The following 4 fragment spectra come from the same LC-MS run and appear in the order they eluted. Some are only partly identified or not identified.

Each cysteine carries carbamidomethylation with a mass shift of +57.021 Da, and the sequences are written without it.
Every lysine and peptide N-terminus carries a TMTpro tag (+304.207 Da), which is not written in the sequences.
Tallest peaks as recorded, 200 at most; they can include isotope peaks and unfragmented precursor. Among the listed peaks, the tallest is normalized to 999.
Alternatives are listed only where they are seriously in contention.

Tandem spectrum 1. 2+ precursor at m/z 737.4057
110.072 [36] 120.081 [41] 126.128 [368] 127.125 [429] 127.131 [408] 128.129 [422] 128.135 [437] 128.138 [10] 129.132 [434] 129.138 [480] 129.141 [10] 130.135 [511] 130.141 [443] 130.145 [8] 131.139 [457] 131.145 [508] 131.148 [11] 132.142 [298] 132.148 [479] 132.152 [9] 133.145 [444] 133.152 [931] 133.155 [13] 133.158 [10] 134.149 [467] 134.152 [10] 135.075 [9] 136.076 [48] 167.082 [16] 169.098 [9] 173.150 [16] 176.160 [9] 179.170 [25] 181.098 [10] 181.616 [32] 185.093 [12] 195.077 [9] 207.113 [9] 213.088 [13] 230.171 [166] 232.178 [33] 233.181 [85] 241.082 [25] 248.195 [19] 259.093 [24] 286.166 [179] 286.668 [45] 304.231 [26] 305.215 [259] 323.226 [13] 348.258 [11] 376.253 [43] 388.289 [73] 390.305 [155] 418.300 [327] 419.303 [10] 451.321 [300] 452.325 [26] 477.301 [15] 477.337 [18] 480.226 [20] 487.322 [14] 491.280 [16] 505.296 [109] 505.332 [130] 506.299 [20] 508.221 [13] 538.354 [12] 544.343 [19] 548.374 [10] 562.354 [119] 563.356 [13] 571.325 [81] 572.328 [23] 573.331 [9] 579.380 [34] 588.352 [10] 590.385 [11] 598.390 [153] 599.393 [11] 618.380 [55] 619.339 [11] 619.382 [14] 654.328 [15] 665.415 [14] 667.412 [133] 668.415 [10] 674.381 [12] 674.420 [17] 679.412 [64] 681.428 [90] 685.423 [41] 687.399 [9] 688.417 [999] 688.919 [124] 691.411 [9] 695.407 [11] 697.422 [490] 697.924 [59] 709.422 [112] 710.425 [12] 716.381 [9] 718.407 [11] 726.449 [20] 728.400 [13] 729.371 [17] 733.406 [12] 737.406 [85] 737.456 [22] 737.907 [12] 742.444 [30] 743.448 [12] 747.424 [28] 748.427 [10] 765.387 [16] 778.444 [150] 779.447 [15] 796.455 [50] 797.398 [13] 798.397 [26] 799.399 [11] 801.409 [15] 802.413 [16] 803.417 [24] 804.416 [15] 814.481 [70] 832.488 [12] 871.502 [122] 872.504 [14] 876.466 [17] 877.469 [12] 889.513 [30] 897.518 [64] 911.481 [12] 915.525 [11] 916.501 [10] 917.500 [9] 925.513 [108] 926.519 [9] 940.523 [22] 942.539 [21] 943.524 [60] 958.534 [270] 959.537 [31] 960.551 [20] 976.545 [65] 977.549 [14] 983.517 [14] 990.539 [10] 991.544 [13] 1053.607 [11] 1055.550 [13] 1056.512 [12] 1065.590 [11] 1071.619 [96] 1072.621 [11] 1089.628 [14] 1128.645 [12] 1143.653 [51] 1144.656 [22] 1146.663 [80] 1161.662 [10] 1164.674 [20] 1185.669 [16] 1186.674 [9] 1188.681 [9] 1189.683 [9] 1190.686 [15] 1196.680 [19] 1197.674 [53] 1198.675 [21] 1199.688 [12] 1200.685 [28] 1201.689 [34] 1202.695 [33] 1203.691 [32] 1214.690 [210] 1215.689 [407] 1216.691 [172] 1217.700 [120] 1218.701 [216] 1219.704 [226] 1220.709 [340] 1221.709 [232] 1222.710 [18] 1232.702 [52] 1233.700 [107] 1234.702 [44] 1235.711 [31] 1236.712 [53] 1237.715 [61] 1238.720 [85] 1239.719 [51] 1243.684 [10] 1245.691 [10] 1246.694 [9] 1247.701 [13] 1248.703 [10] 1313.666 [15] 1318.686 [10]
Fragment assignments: 120.081: imm. F, 126.128: tag reporter, 127.125: tag reporter, 127.131: tag reporter, 128.129: tag reporter, 128.135: tag reporter, 128.138: tag reporter, 129.132: tag reporter, 129.138: tag reporter, 129.141: tag reporter, 130.135: tag reporter, 130.141: tag reporter, 130.145: tag reporter, 131.139: tag reporter, 131.145: tag reporter, 131.148: tag reporter, 132.142: tag reporter, 132.148: tag reporter, 132.152: tag reporter, 133.145: tag reporter, 133.152: tag reporter, 133.155: tag reporter, 133.158: tag reporter, 134.149: tag reporter, 134.152: tag reporter, 305.215: whole tag, 390.305: a1, 418.300: b1, 419.303: b1 M+1, 451.321: y1, 452.325: y1 M+1, 477.337: a2, 487.322: b2-H2O, 505.332: b2, 544.343: b3-H2O, 562.354: b3, 563.356: b3 M+1, 598.390: y2, 599.393: y2 M+1, 667.412: y3-H3PO4, 668.415: y3-H3PO4 M+1, 681.428: a4, 688.417: precursor-H3PO4++, 688.919: precursor-H3PO4++ M+1, 691.411: b4-H2O, 709.422: b4, 710.425: b4 M+1, 728.400: precursor-H2O++, 737.406: precursor++, 737.907: precursor++ M+1, 765.387: y3, 778.444: b5-H3PO4, 779.447: b5-H3PO4 M+1, 814.481: y4-H3PO4, 871.502: y5-H3PO4, 872.504: y5-H3PO4 M+1, 925.513: b6-H3PO4, 926.519: b6-H3PO4 M+1, 958.534: y6-H3PO4, 959.537: y6-H3PO4 M+1, 1056.512: y6
Match: LSGFS[Phospho]FK
Confidence in the match: almost certain, 99%
Source protein: Myristoylated alanine-rich C-kinase substrate (Marcks, P26645) | Position in protein: 159-165 | Order not fixed by the main ion series: none

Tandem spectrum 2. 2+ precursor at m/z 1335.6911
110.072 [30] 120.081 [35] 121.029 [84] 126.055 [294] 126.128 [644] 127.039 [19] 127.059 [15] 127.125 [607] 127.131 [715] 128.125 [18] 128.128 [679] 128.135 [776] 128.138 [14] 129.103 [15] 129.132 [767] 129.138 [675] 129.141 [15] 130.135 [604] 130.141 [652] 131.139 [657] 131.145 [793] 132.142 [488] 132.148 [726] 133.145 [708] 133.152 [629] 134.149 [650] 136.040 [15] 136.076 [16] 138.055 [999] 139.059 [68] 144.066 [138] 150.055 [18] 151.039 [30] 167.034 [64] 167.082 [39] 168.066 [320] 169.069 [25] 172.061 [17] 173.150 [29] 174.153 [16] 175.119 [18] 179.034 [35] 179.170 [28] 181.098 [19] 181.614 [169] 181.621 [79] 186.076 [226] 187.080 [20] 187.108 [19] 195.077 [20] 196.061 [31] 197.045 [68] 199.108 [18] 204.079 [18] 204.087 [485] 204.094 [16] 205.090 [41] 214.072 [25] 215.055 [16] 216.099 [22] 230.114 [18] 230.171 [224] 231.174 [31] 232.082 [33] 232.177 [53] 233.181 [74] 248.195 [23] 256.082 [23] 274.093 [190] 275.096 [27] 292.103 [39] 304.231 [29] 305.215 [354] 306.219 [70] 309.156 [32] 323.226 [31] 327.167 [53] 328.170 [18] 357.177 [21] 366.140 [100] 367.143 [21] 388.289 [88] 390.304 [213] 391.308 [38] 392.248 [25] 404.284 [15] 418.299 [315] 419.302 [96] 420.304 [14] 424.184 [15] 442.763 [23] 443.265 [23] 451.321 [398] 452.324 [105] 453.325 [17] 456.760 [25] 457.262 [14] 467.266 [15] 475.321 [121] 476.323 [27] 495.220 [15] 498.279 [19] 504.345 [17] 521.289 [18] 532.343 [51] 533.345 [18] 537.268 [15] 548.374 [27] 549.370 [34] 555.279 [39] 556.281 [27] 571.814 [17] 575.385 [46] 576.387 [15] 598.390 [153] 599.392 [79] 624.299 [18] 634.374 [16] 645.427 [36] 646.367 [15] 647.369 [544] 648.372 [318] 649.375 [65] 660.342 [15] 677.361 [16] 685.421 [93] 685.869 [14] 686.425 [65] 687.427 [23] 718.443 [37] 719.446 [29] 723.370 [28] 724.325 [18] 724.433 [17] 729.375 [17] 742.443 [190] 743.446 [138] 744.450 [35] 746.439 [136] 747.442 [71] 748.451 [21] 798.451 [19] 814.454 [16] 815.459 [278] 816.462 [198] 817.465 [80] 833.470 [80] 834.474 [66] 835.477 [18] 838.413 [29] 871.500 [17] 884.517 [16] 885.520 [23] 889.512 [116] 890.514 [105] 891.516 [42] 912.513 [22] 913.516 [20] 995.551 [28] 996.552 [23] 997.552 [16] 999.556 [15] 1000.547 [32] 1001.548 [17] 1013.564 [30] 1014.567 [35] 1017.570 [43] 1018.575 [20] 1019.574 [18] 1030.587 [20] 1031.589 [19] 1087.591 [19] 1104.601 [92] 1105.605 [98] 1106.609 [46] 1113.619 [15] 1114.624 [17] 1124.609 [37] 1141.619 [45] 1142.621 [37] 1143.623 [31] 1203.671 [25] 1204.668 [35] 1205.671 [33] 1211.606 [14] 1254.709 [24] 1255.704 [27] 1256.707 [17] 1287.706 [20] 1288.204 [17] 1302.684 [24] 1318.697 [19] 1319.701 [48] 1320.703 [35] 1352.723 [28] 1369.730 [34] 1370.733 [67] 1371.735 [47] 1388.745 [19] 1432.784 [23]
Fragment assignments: 120.081: imm. F, 126.128: tag reporter, 127.125: tag reporter, 127.131: tag reporter, 128.125: tag reporter, 128.128: tag reporter, 128.135: tag reporter, 128.138: tag reporter, 129.132: tag reporter, 129.138: tag reporter, 129.141: tag reporter, 130.135: tag reporter, 130.141: tag reporter, 131.139: tag reporter, 131.145: tag reporter, 132.142: tag reporter, 132.148: tag reporter, 133.145: tag reporter, 133.152: tag reporter, 134.149: tag reporter, 305.215: whole tag, 306.219: whole tag M+1, 309.156: internal PTQ-H2O, 327.167: internal PTQ, 328.170: internal PTQ M+1, 357.177: internal QID, 390.304: a1, 391.308: a1 M+1, 418.299: b1, 419.302: b1 M+1, 420.304: b1 M+2, 451.321: y1, 452.324: y1 M+1, 453.325: y1 M+2, 475.321: b2, 476.323: b2 M+1, 504.345: a3, 532.343: b3, 533.345: b3 M+1, 555.279: internal PTQID, 556.281: internal PTQID M+1, 598.390: y2, 599.392: y2 M+1, 647.369: b4, 648.372: b4 M+1, 649.375: b4 M+2, 685.421: y3, 686.425: y3 M+1, 687.427: y3 M+2, 718.443: a5, 719.446: a5 M+1, 724.433: y4-H2O, 742.443: y4, 743.446: y4 M+1, 744.450: y4 M+2, 746.439: b5, 747.442: b5 M+1, 748.451: b5 M+2, 815.459: b6-H3PO4, 816.462: b6-H3PO4 M+1, 817.465: b6-H3PO4 M+2, 871.500: y5-H2O, 889.512: y5, 890.514: y5 M+1, 891.516: y5 M+2, 912.513: b7-H3PO4, 913.516: b7-H3PO4 M+1, 999.556: y6-H2O, 1000.547: y6-NH3, 1001.548: y6-NH3 M+1, 1013.564: b8-H3PO4, 1014.567: b8-H3PO4 M+1, 1017.570: y6, 1018.575: y6 M+1, 1019.574: y6 M+2, 1104.601: y7, 1105.605: y7 M+1, 1106.609: y7 M+2, 1141.619: b9-H3PO4, 1142.621: b9-H3PO4 M+1, 1143.623: b9-H3PO4 M+2, 1203.671: y8, 1204.668: y8 M+1, 1205.671: y8 M+2, 1254.709: b10-H3PO4, 1255.704: b10-H3PO4 M+1, 1256.707: b10-H3PO4 M+2, 1318.697: y9, 1369.730: b11-H3PO4
Match: LGGDVS[Phospho]PTQIDVSQFGSFK
Confidence in the match: about even, 50%
Lower-ranked matches: LGGDVSPT[Phospho]QIDVSQFGSFK (about even, 50%)
Source protein: Microtubule-associated protein 1B (Map1b, P14873) | Position in protein: 1492-1510

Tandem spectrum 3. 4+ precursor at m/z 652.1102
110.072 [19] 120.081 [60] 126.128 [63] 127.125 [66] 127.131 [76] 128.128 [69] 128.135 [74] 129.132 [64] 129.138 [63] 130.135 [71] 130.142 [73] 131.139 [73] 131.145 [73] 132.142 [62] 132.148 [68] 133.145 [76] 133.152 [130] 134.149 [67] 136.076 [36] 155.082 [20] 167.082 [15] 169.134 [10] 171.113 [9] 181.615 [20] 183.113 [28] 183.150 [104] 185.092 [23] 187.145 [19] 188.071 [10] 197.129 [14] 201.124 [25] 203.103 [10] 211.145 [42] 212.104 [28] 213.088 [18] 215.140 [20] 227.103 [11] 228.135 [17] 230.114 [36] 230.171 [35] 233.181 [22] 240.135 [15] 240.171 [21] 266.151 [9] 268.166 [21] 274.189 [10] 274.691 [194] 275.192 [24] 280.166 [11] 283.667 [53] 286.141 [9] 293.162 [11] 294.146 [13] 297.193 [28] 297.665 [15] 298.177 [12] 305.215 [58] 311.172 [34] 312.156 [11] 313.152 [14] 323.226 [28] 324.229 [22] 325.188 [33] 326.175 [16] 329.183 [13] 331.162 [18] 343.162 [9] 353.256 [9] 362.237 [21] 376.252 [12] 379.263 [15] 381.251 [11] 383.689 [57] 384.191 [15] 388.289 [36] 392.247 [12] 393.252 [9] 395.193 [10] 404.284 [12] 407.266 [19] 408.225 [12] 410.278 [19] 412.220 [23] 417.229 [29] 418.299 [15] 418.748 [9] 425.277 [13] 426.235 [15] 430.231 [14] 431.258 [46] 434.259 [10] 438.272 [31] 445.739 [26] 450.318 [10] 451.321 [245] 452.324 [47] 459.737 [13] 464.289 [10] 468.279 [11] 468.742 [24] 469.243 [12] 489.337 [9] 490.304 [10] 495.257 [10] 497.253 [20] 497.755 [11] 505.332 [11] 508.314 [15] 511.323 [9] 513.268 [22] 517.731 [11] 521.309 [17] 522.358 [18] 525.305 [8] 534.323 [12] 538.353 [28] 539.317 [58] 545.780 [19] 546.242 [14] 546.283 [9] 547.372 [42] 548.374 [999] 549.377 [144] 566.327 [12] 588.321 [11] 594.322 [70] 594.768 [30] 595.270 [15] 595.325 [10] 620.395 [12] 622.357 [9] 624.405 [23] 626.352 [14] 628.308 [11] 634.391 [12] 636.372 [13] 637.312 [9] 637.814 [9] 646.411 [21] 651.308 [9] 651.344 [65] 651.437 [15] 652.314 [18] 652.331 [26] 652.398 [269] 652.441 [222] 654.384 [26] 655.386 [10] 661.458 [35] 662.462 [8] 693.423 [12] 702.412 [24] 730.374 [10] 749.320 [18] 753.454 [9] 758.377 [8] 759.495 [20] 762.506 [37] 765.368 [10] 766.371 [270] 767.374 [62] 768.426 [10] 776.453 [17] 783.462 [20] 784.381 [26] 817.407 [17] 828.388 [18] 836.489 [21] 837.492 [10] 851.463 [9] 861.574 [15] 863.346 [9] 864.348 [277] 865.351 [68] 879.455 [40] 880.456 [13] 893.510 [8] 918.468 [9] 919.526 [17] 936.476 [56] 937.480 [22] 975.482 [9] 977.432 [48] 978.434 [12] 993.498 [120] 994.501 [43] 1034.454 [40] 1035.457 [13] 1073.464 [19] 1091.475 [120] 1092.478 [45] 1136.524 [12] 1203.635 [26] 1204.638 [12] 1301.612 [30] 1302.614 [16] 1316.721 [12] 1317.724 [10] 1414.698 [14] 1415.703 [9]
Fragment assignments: 126.128: tag reporter, 127.125: tag reporter, 127.131: tag reporter, 128.128: tag reporter, 128.135: tag reporter, 129.132: tag reporter, 129.138: tag reporter, 130.135: tag reporter, 130.142: tag reporter, 131.139: tag reporter, 131.145: tag reporter, 132.142: tag reporter, 132.148: tag reporter, 133.145: tag reporter, 133.152: tag reporter, 134.149: tag reporter, 136.076: imm. Y, 155.082: internal GP, 171.113: internal LG, 183.113: internal VT-H2O, 183.150: internal PI-CO, 185.092: internal TT-H2O, 187.145: internal IT-CO, 197.129: internal IT-H2O, 201.124: internal VT, 203.103: internal TT, 211.145: internal PI, 212.104: internal GGP, 215.140: internal IT, 228.135: internal QV, 230.114: internal TQ, 268.166: internal GPI, 274.691: y2++, 275.192: y2++ M+1, 286.141: internal GDL, 305.215: whole tag, 311.172: internal TQV-H2O, 313.152: internal TTQ-H2O, 324.229: internal PII, 325.188: internal LGGP, 329.183: internal TQV, 331.162: internal TTQ, 343.162: internal GDLG, 362.237: b1, 381.251: internal GPII, 425.277: internal PIIT, 430.231: internal TTQV, 431.258: b2-H3PO4, 451.321: y1, 452.324: y1 M+1, 548.374: y2, 549.377: y2 M+1, 594.322: b3-H3PO4, 595.325: b3-H3PO4 M+1, 654.384: internal PIITTQ, 655.386: internal PIITTQ M+1, 661.458: y3, 662.462: y3 M+1, 749.320: b4, 762.506: y4, 766.371: b5-H3PO4, 767.374: b5-H3PO4 M+1, 861.574: y5, 864.348: b5, 865.351: b5 M+1, 879.455: b6-H3PO4, 880.456: b6-H3PO4 M+1, 936.476: b7-H3PO4, 937.480: b7-H3PO4 M+1, 977.432: b6, 978.434: b6 M+1, 993.498: b8-H3PO4, 994.501: b8-H3PO4 M+1, 1034.454: b7, 1035.457: b7 M+1, 1073.464: b8-H2O, 1091.475: b8, 1092.478: b8 M+1, 1203.635: b10-H3PO4, 1204.638: b10-H3PO4 M+1, 1301.612: b10, 1302.614: b10 M+1, 1316.721: b11-H3PO4, 1317.724: b11-H3PO4 M+1, 1414.698: b11, 1415.703: b11 M+1
Match: GS[Phospho]YGDLGGPIITTQVTIPK
Confidence in the match: almost certain, 99%
Source protein: Heterogeneous nuclear ribonucleoprotein K (Hnrnpk, P61979) | Position in protein: 378-396 | Order not fixed by the main ion series: S2-G4, P9-I10, T12-Q14

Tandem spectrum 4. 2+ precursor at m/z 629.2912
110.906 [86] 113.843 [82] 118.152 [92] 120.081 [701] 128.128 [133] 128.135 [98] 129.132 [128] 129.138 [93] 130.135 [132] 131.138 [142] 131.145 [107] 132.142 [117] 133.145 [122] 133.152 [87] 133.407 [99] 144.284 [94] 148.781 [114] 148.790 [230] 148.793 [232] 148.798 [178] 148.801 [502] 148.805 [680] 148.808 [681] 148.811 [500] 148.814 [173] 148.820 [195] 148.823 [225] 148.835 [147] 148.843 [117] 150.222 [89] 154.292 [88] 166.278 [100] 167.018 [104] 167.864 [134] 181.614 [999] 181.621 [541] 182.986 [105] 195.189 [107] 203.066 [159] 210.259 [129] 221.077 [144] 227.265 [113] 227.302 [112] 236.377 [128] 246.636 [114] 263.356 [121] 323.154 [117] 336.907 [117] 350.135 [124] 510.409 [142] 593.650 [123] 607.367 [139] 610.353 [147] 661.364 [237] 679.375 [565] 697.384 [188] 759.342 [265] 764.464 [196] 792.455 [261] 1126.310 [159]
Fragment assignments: 120.081: imm. F, 128.128: tag reporter, 128.135: tag reporter, 129.132: tag reporter, 129.138: tag reporter, 130.135: tag reporter, 131.138: tag reporter, 131.145: tag reporter, 132.142: tag reporter, 133.145: tag reporter, 133.152: tag reporter, 203.066: y2-H3PO4, 350.135: y3-H3PO4, 610.353: b3, 679.375: b4-H2O, 697.384: b4, 792.455: b5-H2O
Match: SFASLFS[Phospho]D
Confidence in the match: highly likely, 85%
Lower-ranked matches: SFAS[Phospho]LFSD (less likely, 15%)
Order not fixed by the main ion series: S1-A3, L5-D8

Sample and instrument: The origin of the sample is Mus musculus. Substantia nigra lysed in urea/SDS EPPS buffer, reduced, alkylated, SP3 cleanup, Lys-C/trypsin digestion, TMTpro labelling and pooling; Fe-NTA phosphopeptide enrichment, flow-through for total proteome with basic reversed-phase fractionation; Orbitrap Fusion Lumos/Eclipse LC-MS/MS. Recorded for this sample: strain: C57BL/6J; material: substantia nigra; extract: phosphopeptide enrichment (Fe-NTA); method: TMTpro multiplex, Orbitrap LC-MS/MS; mixed conditions: alpha-synuclein monomer or preformed fibril injection, normoxia (21% oxygen) or hypoxia (11% oxygen). The sample was digested using trypsin. How were the ions fragmented? By HCD.